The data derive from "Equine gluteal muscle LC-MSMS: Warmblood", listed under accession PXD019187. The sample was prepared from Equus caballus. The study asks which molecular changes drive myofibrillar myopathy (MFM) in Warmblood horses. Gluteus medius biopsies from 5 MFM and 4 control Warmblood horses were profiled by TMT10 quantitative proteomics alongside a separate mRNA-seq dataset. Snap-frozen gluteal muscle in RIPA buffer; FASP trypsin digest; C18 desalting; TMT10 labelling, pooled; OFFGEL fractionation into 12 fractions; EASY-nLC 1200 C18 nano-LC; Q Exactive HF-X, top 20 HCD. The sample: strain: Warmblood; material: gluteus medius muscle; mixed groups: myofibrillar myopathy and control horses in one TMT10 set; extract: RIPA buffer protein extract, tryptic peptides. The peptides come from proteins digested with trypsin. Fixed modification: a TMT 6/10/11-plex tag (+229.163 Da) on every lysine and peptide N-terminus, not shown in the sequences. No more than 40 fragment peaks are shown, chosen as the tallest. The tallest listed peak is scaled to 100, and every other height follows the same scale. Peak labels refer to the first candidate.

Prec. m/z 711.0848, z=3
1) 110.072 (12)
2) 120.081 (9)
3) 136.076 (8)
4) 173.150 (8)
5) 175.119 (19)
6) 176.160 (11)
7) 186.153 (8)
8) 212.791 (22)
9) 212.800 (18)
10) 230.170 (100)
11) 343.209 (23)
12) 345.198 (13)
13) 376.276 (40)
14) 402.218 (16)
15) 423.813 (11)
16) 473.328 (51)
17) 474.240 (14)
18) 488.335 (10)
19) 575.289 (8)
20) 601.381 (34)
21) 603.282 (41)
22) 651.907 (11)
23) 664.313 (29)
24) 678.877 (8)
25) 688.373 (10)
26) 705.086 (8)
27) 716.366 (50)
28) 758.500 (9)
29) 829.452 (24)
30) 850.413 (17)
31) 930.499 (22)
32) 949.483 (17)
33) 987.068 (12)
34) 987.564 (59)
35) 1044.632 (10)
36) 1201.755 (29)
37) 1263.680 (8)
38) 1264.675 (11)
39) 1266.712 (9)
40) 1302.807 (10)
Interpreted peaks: 376.276 y1 +K, 423.813 y3^2 +IK, 488.335 y4^2 +E, 1201.755 y6 +PE, 601.381 y6^2, 1302.807 y7 +T, 651.907 y7^2, 345.198 b1 +D, 474.240 b2 +E, 603.282 b3 +E, 716.366 b4 +I, 829.452 b5 +I, 930.499 b6 +T, 575.289 a3, 688.373 a4, 705.086 prec-H2O^3, 230.170 cleaved tag
Peptide call: DEEIITPEEIKK (prob. 99%)
Mods: only the fixed ones; Chemical formula: C87[13C]12H166N17[15N]3O30; Cleavages seen: 9 of 11; Source protein: Titin (TTN, A0A5F5PKC5); Residues: 15606-15617; Taxon: Equus caballus; Precursor neutral mass: 2130.233 Da